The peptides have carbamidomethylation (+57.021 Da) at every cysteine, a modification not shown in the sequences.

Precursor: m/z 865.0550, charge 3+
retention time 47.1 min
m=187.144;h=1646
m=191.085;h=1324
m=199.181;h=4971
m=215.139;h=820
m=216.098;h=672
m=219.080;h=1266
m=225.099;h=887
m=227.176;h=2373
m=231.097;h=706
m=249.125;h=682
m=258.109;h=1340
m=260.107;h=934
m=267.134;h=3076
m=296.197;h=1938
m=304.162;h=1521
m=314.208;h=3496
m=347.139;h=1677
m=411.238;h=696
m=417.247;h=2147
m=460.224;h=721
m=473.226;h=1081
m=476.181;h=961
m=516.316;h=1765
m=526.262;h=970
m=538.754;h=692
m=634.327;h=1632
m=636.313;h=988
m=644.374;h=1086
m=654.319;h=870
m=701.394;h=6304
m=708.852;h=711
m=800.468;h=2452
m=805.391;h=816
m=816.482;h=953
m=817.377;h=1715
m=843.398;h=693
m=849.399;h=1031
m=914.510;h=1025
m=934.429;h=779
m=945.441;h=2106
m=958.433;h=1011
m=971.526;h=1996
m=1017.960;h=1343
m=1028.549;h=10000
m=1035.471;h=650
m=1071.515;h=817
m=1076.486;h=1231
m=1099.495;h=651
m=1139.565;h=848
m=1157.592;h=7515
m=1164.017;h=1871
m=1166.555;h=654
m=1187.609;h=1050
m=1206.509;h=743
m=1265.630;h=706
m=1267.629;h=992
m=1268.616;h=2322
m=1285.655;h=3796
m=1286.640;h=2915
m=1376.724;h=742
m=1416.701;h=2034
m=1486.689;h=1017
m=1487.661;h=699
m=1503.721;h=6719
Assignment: TISHSQYQMSTEEIDRQYETF, secure, 99%
Mods: none; Chemical formula: C111H165N29O41S; Precursor error: -0.3 ppm; Cleavages seen: 12 of 20; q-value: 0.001; Peptide ends: one end was not made by the enzyme; Residues whose order the peaks leave open: T1-I2, S3-S5, S10-E13, R16-Q17, T20-F21
Peak identities:
* 267.134 = y2
* 843.398 = y6
* 958.433 = y7
* 1071.515 = y8
* 215.139 = b2
* 526.262 = b5
* 654.319 = b6
* 817.377 = b7
* 945.441 = b8
* 473.226 = b8(2+)
* 1076.486 = b9
* 538.754 = b9(2+)
* 1017.960 = b17(2+)
* 1099.495 = b18(2+)
* 1164.017 = b19(2+)
* 249.125 = y2-H2O
* 636.313 = b6-H2O
* 187.144 = a2

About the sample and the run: Proteins were cut into peptides with trypsin. The peptide ions were fragmented by HCD.